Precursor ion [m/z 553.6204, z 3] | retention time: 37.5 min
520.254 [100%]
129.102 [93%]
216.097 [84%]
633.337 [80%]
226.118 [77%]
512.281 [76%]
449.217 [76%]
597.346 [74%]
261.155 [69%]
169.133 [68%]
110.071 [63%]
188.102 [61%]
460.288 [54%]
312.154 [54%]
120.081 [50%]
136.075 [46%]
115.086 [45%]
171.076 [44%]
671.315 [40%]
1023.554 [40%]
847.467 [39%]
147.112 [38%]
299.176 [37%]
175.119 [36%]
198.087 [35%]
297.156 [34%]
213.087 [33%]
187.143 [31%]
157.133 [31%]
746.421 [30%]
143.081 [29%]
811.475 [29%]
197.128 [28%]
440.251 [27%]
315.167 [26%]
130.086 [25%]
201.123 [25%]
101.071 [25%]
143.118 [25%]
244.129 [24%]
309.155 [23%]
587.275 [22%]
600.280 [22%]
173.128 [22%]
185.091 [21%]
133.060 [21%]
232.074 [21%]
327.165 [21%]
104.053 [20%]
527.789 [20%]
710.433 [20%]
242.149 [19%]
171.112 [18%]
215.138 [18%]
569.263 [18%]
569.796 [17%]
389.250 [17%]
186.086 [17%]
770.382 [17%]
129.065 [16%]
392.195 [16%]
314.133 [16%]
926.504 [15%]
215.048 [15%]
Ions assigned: y1 +K 147.112; y2 +N 261.155; y3 +M 392.195; y4 +G 449.217; y5 +A 520.254; y6 +L 633.337; y7 +L 746.421; y8 +T 847.467; b2 +NT 216.097; b3 +V 315.167; b6 +ANS 587.275; y1-H2O 129.102; y1-NH3 130.086; y2-NH3 244.129; y10-H2O++ 527.789; b2-H2O 198.087; b3-H2O 297.156; b6-H2O 569.263; a2 188.102; LAG internal 242.149; PQT-H2O internal 309.155; PQT internal 327.165; PQTL internal 440.251; Imm-Q 101.071; Imm-M 104.053
Possible identities:
  NTVANSPQTLLAGMNK	0.99
Monoisotopic mass: 1657.8458 Da

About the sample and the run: The sample was taken from Homo sapiens. Sample details: run type: fraction series; strain: MHCC97H; material: cells; health: hepatocellular carcinoma; method: Q Exactive, data-dependent LC-MS/MS. Fragmentation type: HCD.